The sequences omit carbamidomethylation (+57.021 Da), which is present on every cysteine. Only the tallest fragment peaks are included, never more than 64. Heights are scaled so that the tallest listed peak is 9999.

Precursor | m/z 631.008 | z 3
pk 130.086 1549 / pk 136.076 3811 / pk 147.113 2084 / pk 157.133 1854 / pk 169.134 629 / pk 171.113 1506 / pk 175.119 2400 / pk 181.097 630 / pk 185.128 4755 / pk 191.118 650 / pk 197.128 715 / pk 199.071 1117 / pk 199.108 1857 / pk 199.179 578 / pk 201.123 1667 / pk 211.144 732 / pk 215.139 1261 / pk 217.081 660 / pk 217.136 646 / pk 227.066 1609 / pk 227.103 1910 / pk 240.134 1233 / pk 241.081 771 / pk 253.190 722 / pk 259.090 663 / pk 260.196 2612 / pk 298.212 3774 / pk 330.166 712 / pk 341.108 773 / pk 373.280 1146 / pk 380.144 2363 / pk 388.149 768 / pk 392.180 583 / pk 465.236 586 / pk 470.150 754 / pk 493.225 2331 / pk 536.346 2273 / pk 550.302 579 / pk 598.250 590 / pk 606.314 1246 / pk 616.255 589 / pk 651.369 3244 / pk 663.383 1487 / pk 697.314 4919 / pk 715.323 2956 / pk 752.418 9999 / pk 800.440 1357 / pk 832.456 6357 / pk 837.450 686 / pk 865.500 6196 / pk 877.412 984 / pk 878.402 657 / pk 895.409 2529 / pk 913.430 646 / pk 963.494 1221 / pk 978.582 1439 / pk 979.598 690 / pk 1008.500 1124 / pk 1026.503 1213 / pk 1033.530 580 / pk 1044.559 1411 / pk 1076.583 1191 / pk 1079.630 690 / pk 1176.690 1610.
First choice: EDNEKVPTLLTDYILK, 0.99
Molecular formula: C85H139N19O29 | Monoisotopic mass: 1889.9986 Da | Bonds covered: 11 of 15 | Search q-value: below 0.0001 | Protein match: Fasciculation and elongation protein zeta-1 (Fez1, Q8K0X8) | Organism: Mus musculus | Neutral mass: 1890.002 Da
Peak labels: y1 +K at 147.113 | y2 +L at 260.196 | y3 +I at 373.280 | y4 +Y at 536.346 | y5 +D at 651.369 | y6 +T at 752.418 | y7 +L at 865.500 | y8 +L at 978.582 | y9 +T at 1079.630 | y10 +P at 1176.690 | b5 at 616.255 | b6 +V at 715.323 | b8 +PT at 913.430 | b9 +L at 1026.503 | y1-NH3 at 130.086 | b2-H2O at 227.066 | b3-H2O at 341.108 | b4-H2O at 470.150 | b5-H2O at 598.250 | b6-H2O at 697.314 | b8-H2O at 895.409 | b9-H2O at 1008.500 | a2 at 217.081 | int. VP-CO at 169.134 | int. PT-CO at 171.113 | int. PT-H2O at 181.097 | int. VP at 197.128 | int. PT at 199.108 | int. TL at 215.139 | int. LTD at 330.166 | int. TDY at 380.144 | int. DYI at 392.180 | int. LTDY at 493.225 | imm(Y) at 136.076
Probable co-eluting peptide: IALMPLFQAEK (2+), giving b2 at 185.128 | b3 at 298.212 | y7 at 832.456 | y8 at 963.494 | y9 at 1076.583

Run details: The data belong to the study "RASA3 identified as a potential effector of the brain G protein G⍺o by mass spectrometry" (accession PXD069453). The analysed material came from Mus musculus. Recorded for this sample: material: whole brain lysate immunoprecipitate; treatment: anti-Gαo IP, GTPγS; dose: 100 µM nucleotide; extract: gel plug in-gel tryptic digest. Digestion: trypsin. Instrument | Q Exactive Plus.